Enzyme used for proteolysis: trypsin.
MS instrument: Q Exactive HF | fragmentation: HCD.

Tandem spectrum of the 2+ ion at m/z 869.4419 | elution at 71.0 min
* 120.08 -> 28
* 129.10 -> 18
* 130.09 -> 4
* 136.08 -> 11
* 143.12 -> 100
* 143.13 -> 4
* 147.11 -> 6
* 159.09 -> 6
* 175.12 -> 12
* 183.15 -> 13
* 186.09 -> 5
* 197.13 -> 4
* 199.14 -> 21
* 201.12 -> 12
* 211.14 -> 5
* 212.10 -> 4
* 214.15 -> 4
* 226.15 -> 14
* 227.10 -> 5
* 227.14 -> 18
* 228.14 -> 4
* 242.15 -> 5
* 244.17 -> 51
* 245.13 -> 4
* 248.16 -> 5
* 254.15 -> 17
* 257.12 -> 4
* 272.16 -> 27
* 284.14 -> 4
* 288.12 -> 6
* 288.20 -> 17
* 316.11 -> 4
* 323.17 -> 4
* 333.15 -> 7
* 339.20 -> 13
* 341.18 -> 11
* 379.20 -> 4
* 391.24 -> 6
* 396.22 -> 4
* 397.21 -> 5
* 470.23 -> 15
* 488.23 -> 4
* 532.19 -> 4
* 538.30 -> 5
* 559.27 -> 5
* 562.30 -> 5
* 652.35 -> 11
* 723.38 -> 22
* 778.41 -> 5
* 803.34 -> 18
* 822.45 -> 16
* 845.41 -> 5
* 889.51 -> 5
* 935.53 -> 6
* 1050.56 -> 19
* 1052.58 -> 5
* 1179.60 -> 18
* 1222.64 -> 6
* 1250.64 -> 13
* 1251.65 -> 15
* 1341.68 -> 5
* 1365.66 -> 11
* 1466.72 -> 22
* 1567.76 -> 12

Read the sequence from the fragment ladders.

From precursor m/z 869.4419 and charge 2+, the neutral mass comes to 1736.869 Da.

The y ladder begins at 19.018 (water plus a proton) and is read from the C-terminus:
y1 147.11: +128.09 = K
y2 244.17: +97.06 = P
y3 391.24: +147.07 = F
y4 538.30: +147.06 = F
y5 652.35: +114.05 = N
y6 723.38: +71.03 = A
y7 822.45: +99.07 = V
y8 935.53: +113.08 = L/I
y9 1050.56: +115.03 = D
y10 1179.60: +129.04 = E
y11 1250.64: +71.04 = A
y13 1466.72: +216.08 = a gap, perhaps D + T, or E + S
y14 1567.76: +101.04 = T
How far from the last y ion to MH+? 170.12 = L/I with the terminal +57.02

Reading from the N-terminal end, the b series starts at a proton (1.007):
b 272.16: +271.15 = residues not identified by this step
b 488.23: +216.07 = a gap, perhaps D + T, or E + S
b 559.27: +71.04 = A
b 803.34: +244.07 = a gap, perhaps D + E, or M(+15.99) + P

Result: (+57.02)-LT{216.07}AEDLVANFFPK, incomplete where a mass is shown. Mass does not tell L from I, so L stands for either.

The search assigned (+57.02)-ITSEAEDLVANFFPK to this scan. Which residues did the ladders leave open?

216.07 = SE (calculated 216.075)
The peptide's calculated mass is 1736.862 Da.

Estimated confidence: fairly confident, 85%
Peak labels: Imm-F at 120.08, y1-H2O+ at 129.10, y1-NH3+ at 130.09, a1+ at 143.12, y1+ at 147.11, internal AN at 186.09, y2-H2O+ at 226.15, y2-NH3+ at 227.14, y2+ at 244.17, internal FP at 245.13, b2-H2O+ at 254.15, b2+ at 272.16, internal SEA at 288.12, internal AED at 316.11, internal ANF at 333.15, b3-H2O+ at 341.18, y3+ at 391.24, b4-H2O+ at 470.23, b4+ at 488.23, y4+ at 538.30, b5+ at 559.27, y5+ at 652.35, y6+ at 723.38, b7+ at 803.34, y7+ at 822.45, y8+ at 935.53, y9+ at 1050.56, y10+ at 1179.60, y11+ at 1250.64, y11+ M+1 at 1251.65, y13+ at 1466.72, y14+ at 1567.76